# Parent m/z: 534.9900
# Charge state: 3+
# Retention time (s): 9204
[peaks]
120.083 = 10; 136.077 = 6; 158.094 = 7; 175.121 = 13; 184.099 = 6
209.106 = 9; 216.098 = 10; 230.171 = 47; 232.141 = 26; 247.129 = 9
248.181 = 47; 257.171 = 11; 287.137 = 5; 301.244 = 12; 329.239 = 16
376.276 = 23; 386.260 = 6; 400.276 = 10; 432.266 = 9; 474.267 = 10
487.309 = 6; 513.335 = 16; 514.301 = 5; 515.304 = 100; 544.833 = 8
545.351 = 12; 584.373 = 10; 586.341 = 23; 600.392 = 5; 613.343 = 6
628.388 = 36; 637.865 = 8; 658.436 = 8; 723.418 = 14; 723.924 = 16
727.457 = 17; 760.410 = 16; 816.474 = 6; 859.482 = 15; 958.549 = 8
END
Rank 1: [+229.1629]-VGEIVVFRIEGR, confident, 99%
Modified residues: a TMT 6/10/11-plex tag on the N-terminus; Chemical formula: C70[13C]4H124N19[15N]O19; Precursor mass error: +1.6 ppm; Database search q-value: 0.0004; Protein: Signal peptidase complex catalytic subunit SEC11A (SEC11A, P67812); Location: 79-90; Protein's organism: Homo sapiens; Stretches of unproven order: V6-R8, I9-E10
Fragment matches:
175.12 y1
232.14 y2
474.27 y4
544.83 y9++
637.87 y11++
329.24 b1
386.26 b2
515.30 b3
628.39 b4
727.46 b5
158.09 y1-NH3
613.34 y5-NH3
760.41 y6-NH3
859.48 y7-NH3
958.55 y8-NH3
301.24 a1
487.31 a3
600.39 a4
120.08 imm. F
230.17 cleaved tag

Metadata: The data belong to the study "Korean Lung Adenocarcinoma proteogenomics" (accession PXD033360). Sample source (organism): Homo sapiens. Sample conditions: material: lung tissue; clinical group: never-smoker lung adenocarcinoma without EGFR or ALK alteration; extract: tryptic peptides, high-pH reversed-phase fraction, global proteome; fraction: 13. For digestion, trypsin was used. The fragmentation method was HCD, and the measurements were made on Q Exactive.